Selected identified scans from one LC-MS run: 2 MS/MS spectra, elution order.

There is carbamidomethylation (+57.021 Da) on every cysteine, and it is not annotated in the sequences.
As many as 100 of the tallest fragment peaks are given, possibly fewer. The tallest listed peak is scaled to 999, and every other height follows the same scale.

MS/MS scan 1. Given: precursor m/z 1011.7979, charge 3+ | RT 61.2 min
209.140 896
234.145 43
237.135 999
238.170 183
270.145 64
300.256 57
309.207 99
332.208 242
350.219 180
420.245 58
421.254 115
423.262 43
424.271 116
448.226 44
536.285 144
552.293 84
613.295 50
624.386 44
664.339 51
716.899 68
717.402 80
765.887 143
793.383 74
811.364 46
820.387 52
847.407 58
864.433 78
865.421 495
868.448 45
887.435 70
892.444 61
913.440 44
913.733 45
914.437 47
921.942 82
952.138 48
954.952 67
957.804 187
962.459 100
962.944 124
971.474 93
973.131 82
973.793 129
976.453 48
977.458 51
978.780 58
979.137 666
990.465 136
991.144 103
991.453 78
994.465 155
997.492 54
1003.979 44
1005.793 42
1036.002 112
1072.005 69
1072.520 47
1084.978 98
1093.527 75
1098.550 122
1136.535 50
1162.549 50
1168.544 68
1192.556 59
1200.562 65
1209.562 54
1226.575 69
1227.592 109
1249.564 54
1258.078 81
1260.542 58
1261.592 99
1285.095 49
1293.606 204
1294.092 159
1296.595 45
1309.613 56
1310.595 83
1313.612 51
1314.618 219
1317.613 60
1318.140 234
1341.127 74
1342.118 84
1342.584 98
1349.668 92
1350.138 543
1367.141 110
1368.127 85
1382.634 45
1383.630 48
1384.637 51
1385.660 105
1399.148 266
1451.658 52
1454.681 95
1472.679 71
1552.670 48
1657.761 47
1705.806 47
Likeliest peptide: HVIADQEVM[Oxidation]ETNR[Label:13C(6)]VES[Phospho]VEPSENEASK[Label:2H(4)] (95%)
Error: +1.3 ppm; Precursor neutral mass: 3032.372 Da
Explained peaks: {"a2": 209.14, "b2": 237.14, "y2": 238.17, "y3": 309.21, "b3-H2O": 332.21, "b3": 350.22, "y4-H2O": 420.25, "b4": 421.25, "b5": 536.29, "y5": 552.29, "b6": 664.34, "b7": 793.38, "y8-H2O": 847.41, "y8": 865.42, "b15++": 887.44, "b8": 892.44, "b16-H3PO4++": 921.94, "b17-H3PO4++": 971.47, "y9-H2O": 976.45, "y9-H2O isotope": 977.46, "precursor-H3PO4+++": 979.14, "precursor-CH4SO+++": 990.47, "y9": 994.47, "precursor-H2O+++": 1005.79, "b18-H3PO4++": 1036.00, "y19-H3PO4++": 1072.01, "b18++": 1084.98, "y10": 1093.53, "y20-H3PO4++": 1136.54, "y11-H3PO4": 1162.55, "b10": 1168.54, "b21-H3PO4++": 1192.56, "y21-H3PO4++": 1200.56, "y21++": 1249.56, "y22-H3PO4++": 1258.08, "y11": 1260.54, "y23-H3PO4++": 1293.61, "y23-CH4SO++": 1310.60, "y23++": 1342.58, "y24-H3PO4++": 1350.14, "b12": 1383.63, "b12 isotope": 1384.64, "y24++": 1399.15}

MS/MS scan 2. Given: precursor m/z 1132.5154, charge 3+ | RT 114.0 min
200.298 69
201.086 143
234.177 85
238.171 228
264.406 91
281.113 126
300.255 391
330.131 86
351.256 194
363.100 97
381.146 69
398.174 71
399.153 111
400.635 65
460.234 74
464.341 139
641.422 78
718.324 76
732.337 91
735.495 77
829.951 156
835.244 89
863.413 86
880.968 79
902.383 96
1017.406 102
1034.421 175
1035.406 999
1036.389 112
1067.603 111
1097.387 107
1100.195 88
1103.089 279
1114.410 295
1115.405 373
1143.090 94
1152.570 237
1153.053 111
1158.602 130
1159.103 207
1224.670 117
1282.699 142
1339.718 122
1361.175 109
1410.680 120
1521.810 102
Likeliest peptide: EAESCDCLQGFQLTHS[Phospho]LGGGTGSGMGTLLISK[Label:2H(4)] (85%)
Error: +1.8 ppm; Precursor neutral mass: 3394.524 Da
Explained peaks: {"b2": 201.09, "y2": 238.17, "b3": 330.13, "y3": 351.26, "internal-SCD": 363.10, "b4-H2O": 399.15, "y4": 464.34, "y7": 735.50, "y18-H3PO4++": 829.95, "y11": 1067.60, "y23-H3PO4++": 1103.09, "y14": 1282.70, "y15": 1339.72, "y27-H3PO4++": 1361.18, "y17-H3PO4": 1521.81}

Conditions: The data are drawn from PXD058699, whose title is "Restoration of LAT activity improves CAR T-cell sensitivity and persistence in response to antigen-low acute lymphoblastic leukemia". Organism of origin: Homo sapiens. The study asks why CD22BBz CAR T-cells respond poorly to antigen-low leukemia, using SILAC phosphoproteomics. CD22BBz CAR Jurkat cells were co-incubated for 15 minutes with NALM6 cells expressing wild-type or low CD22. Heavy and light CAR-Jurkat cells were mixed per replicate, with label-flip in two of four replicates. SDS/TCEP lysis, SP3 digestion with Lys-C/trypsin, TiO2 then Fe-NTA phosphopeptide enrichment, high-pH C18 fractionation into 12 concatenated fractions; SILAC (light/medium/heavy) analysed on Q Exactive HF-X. The peptides result from digestion with trypsin. Run on Q Exactive HF-X, fragmented with HCD.